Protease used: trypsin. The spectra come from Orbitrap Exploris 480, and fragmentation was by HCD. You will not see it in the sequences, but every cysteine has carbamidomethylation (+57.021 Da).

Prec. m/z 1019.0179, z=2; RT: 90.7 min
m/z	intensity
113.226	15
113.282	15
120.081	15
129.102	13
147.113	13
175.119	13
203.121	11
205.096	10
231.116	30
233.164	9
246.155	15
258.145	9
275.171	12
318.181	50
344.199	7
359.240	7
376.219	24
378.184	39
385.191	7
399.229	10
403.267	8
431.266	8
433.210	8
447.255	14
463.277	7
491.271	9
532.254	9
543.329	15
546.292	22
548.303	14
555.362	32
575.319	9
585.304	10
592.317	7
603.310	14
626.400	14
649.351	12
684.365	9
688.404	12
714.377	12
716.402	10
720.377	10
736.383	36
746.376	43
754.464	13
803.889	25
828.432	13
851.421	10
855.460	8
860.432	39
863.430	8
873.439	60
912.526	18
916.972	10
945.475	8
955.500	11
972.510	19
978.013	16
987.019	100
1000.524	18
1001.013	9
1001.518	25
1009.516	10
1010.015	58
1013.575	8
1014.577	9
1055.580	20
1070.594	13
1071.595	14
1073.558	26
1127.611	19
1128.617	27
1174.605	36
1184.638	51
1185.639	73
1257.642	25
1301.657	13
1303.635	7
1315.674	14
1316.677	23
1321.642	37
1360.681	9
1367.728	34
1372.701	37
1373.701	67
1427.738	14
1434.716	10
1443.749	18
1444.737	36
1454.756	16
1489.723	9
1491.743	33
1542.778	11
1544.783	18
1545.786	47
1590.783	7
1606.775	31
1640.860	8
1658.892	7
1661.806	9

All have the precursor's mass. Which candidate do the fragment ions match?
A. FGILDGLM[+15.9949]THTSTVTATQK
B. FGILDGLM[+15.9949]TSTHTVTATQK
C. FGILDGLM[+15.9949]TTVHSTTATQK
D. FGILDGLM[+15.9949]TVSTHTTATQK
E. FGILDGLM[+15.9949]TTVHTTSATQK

The answer is C. Matched b and y ions by option: 26 for A, 26 for B, 30 for C, 27 for D and 28 for E.

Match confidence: confident
Ion assignments: 120.081 (F immonium), 129.102 (y(1)-H2O), 147.113 (y(1)), 205.096 (b(2)), 258.145 (y(2)-NH3), 275.171 (y(2)), 318.181 (b(3)), 376.219 (y(3)), 403.267 (a(4)), 431.266 (b(4)), 447.255 (y(4)), 546.292 (b(5)), 548.303 (y(5)), 575.319 (a(6)), 585.304 (b(6)-H2O), 603.310 (b(6)), 649.351 (y(6)), 688.404 (a(7)), 714.377 (y(14)-CH4SO(2+)), 716.402 (b(7)), 736.383 (y(7)), 746.376 (y(14)(2+)), 803.889 (y(15)(2+)), 828.432 (y(16)-CH4SO(2+)), 851.421 (y(16)-H2O(2+)), 860.432 (y(16)(2+)), 863.430 (b(8)), 873.439 (y(8)), 916.972 (y(17)(2+)), 972.510 (y(9)), 987.019 (prec-CH4SO(2+)), 1010.015 (prec-H2O(2+)), 1073.558 (y(10)), 1174.605 (y(11)), 1257.642 (y(12)-CH4SO), 1301.657 (b(12)), 1303.635 (y(12)-H2O), 1321.642 (y(12)), 1427.738 (y(14)-CH4SO), 1434.716 (y(13)), 1489.723 (b(14)), 1491.743 (y(14)), 1542.778 (y(15)-CH4SO), 1590.783 (b(15)), 1606.775 (y(15)), 1661.806 (b(16))